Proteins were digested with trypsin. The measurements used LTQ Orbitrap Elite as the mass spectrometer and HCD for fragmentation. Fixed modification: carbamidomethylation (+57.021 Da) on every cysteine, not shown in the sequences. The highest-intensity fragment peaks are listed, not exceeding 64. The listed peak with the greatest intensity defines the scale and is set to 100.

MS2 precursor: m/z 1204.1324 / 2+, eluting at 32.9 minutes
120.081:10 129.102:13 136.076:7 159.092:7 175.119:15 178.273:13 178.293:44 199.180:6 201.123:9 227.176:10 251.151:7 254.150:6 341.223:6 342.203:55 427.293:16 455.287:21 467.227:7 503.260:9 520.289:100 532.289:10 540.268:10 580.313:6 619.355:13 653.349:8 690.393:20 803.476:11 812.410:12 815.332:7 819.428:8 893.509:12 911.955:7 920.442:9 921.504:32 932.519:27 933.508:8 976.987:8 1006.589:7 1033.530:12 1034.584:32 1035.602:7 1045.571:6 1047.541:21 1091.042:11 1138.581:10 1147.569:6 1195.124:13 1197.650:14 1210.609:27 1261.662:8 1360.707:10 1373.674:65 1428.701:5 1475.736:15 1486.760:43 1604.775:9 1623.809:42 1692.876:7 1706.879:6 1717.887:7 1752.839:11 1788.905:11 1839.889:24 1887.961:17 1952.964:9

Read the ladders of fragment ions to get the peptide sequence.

Precursor (2+) at m/z 1204.1324: neutral mass 2406.250 Da.

y series read C-terminus first; origin at water plus a proton (19.018):
y1 175.119: +156.101 = R
y(n) 520.289: +345.170 = a gap, not read here
y(n) 619.355: +99.066 = V
y(n) 690.393: +71.038 = A
y(n) 803.476: +113.083 = L/I
y(n) 932.519: +129.043 = E
y(n) 1047.541: +115.022 = D
y(n) 1210.609: +163.068 = Y
y(n) 1373.674: +163.065 = Y
y(n) 1486.760: +113.086 = L/I
y(n) 1623.809: +137.049 = H
y(n) 1752.839: +129.030 = E
y(n) 1839.889: +87.050 = S
y(n) 1952.964: +113.075 = L/I
MH+ - last y ion: 454.29 = a gap, not read here

From the N-terminus, the b series, with one proton (1.007) as its origin:
b2 227.176: +226.169 = a gap consistent with L/I + L/I
b3 342.203: +115.027 = D
b4 455.287: +113.084 = L/I
b(n) 921.504: +466.217 = a gap, not read here
b(n) 1034.584: +113.080 = L/I
b(n) 1197.650: +163.066 = Y
b(n) 1360.707: +163.057 = Y
b(n) 1475.736: +115.029 = D
b(n) 1604.775: +129.039 = E
b(n) 1788.905: +184.130 = a gap that may be A + L/I (this step gives no order)
b(n) 1887.961: +99.056 = V

Sequence with mass gaps: (226.169 Da)DLLSEHLYYDELAV(345.170 Da)R. Mass does not tell L from I, so L stands for either.

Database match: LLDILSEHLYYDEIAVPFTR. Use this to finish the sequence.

226.169 = LL (calculated 226.168)
345.170 = PFT (calculated 345.169)
The whole peptide comes to 2406.247 Da, against 2406.250 measured.

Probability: 0.99
Annotated peaks: y1 175.12; y4 520.29; y5 619.36; y6 690.39; y7 803.48; y8 932.52; y9 1047.54; y10 1210.61; y11 1373.67; y12 1486.76; y13 1623.81; y13++ 812.41; y14 1752.84; y15 1839.89; y15++ 920.44; y16 1952.96; y16++ 976.99; y17++ 1033.53; y18++ 1091.04; y19++ 1147.57; b2 227.18; b3 342.20; b4 455.29; b8 921.50; b9 1034.58; b10 1197.65; b11 1360.71; b12 1475.74; b13 1604.78; b14 1717.89; b15 1788.91; b16 1887.96; y4-NH3 503.26; y19-H2O++ 1138.58; a2 199.18; a4 427.29; a8 893.51; a9 1006.59; p-H2O++ 1195.12; int LS 201.12; int HL 251.15; int LSEH 467.23; Imm-F 120.08; Imm-Y 136.08